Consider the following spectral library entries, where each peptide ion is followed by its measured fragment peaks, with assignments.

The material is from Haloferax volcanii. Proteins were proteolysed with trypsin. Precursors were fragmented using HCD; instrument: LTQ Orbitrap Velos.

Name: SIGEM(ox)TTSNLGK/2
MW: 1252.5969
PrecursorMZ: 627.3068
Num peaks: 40
102.055 3 E immonium
110.071 30
128.107 5
129.102 8 y1-H2O
141.066 4
147.113 4 y1
153.102 3
159.077 7 GE-CO internal
167.091 3
173.129 100 a2
175.119 3
186.124 3 y2-H2O
187.072 9 GE internal
201.124 12 b2
202.082 4 SN internal
204.135 17 y2
209.103 4
213.087 3
215.140 2
231.080 3 M(ox)T-H2O internal
247.130 4
249.089 3 M(ox)T internal
258.145 6 b3
275.126 6
288.203 3
303.132 3 TSN internal
317.219 7 y3
334.106 6 GEM(ox) internal
394.172 5
431.262 9 y4
444.585 6
518.293 13 y5
536.260 3
607.300 3
619.342 12 y6
720.389 13 y7
803.427 7 y8-CH4SO
867.427 5 y8
989.493 12 y10-CH4SO
1053.484 5 y10
Estimated probability: 0.99

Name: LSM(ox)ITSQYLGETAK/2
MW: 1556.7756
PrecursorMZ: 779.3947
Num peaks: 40
101.071 13 Q immonium
120.048 27
129.102 21 y1-H2O
130.087 19 y1-NH3
147.113 31 y1
154.050 28
169.134 17
171.076 15
173.128 17 a2
200.038 15
201.123 20 b2
215.138 14 IT internal
216.097 28 SQ internal
218.150 31 y2
233.132 56 M(ox)I-CO internal
235.075 74 SM(ox) internal
245.058 13
261.127 15 M(ox)I internal
266.151 32
270.108 14
284.160 21 b3-CH4SO
298.178 14
317.145 20 TSQ internal
319.198 64 y3
330.148 47 b3-H2O
348.159 53 b3
379.161 22 SQY internal
430.230 14 y4-H2O
431.197 16
444.296 14
448.238 16 y4
480.207 17 TSQY internal
505.262 100 y5
618.347 70 y6
781.411 62 y7
892.442 14 y8-NH3
909.473 21 y8
996.503 76 y9
1097.549 85 y10
1210.634 31 y11
Estimated probability: 0.99

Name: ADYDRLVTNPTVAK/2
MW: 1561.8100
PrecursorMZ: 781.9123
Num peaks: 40
129.102 32 y1-H2O
130.086 22 y1-NH3
136.076 15 Y immonium
147.113 37 y1
171.113 21 VA internal
181.097 20 PT-H2O internal
187.071 7 b2
199.108 13 PT internal
200.140 8 y2-H2O
216.098 7 TN internal
218.150 47 y2
280.165 7 PTV-H2O internal
295.140 6
298.176 5 PTV internal
317.219 14 y3
515.319 11 y5
592.292 4
604.232 5 b5-NH3
621.262 10 b5
734.346 11 b6
805.420 9 a7
833.415 26 b7
862.442 14
890.437 6
906.466 6 a8
916.452 16 b8-H2O
934.464 25 b8
951.492 7
1004.478 7
1020.514 17 a9
1031.481 9 b9-NH3
1048.507 100 b9
1202.587 11
1218.610 17 a11
1228.598 21 b11-H2O
1246.603 15 b11
1273.648 5
1317.680 26 a12
1345.670 7 b12
1388.721 12
Estimated probability: 0.99

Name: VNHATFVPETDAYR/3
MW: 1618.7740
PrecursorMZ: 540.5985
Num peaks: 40
110.071 30 H immonium
120.081 39 F immonium
136.076 18 Y immonium
158.092 13 y1-NH3
175.118 46 y1
183.113 16
199.108 42 PE-CO internal
209.104 19 HA internal
217.083 8 TD internal
227.103 32 PE internal
252.110 13 NH internal
288.119 10 TDA internal
292.141 10
321.155 18 y2-NH3
334.150 9 b3-NH3
351.177 43 b3
406.182 12
409.219 80 y3
417.195 10 y7-H2O++
422.215 30 b4
426.199 13 y7++
443.180 12 PETD internal
488.219 10
490.260 9
505.253 39 b5-H2O
523.264 33 b5
524.248 26 y4
553.250 8
587.318 15
624.330 11
625.294 73 y5
642.339 14 a6
652.322 35 b6-H2O
653.317 11
670.330 27 b6
736.329 25 y6-H2O
754.335 78 y6
834.374 11
851.389 100 y7
914.913 9
Estimated probability: 0.99

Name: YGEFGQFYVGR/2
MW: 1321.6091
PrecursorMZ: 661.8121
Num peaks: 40
102.055 12 E immonium
119.049 6
120.081 24 F immonium
136.076 100 Y immonium
148.076 7
158.092 4 y1-NH3
175.119 12 y1
186.087 11 GQ internal
187.071 8 GE internal
193.097 15 a2
215.114 6 y2-NH3
221.092 43 b2
222.123 3
231.113 8
232.140 17 y2
235.145 4
249.124 5 EF-CO internal
259.108 3 EF-H2O internal
277.119 4 EF internal
283.144 7 FY-CO internal
288.135 5
311.140 8 FY internal
314.183 6 y3-NH3
316.129 4
322.139 4 a3
331.209 12 y3
333.156 22 FGQ internal
334.136 3
350.135 15 b3
451.199 4
494.272 20 y4
496.220 3 GQFY internal
641.341 26 y5
752.372 4 y6-NH3
769.399 11 y6
809.396 6 y7-NH3
826.422 48 y7
973.490 31 y8
1102.530 7 y9
1159.555 21 y10
Estimated probability: 0.99

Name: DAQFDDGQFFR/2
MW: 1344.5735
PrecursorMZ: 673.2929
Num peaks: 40
101.071 74 Q immonium
112.087 11 R-NH3 immonium
120.081 35 F immonium
141.066 14
157.133 12
158.092 19 y1-NH3
159.076 96 a2
175.119 81 y1
185.128 29
186.087 15 GQ internal
187.071 69 b2
200.103 12 AQ internal
201.087 14
204.098 25
231.113 31
248.139 10
255.109 10
256.165 27
259.108 9
267.148 9
272.135 41
289.162 61
301.114 11 DGQ internal
305.161 14 y2-NH3
315.130 27 b3
322.187 21 y2
366.140 11
383.164 8
401.177 13
452.226 15 y3-NH3
455.188 13
469.255 20 y3
472.215 14
597.313 9 y4
654.335 100 y5
656.336 28
769.362 54 y6
884.389 60 y7
1031.458 68 y8
1142.490 16 y9-NH3
Estimated probability: 0.99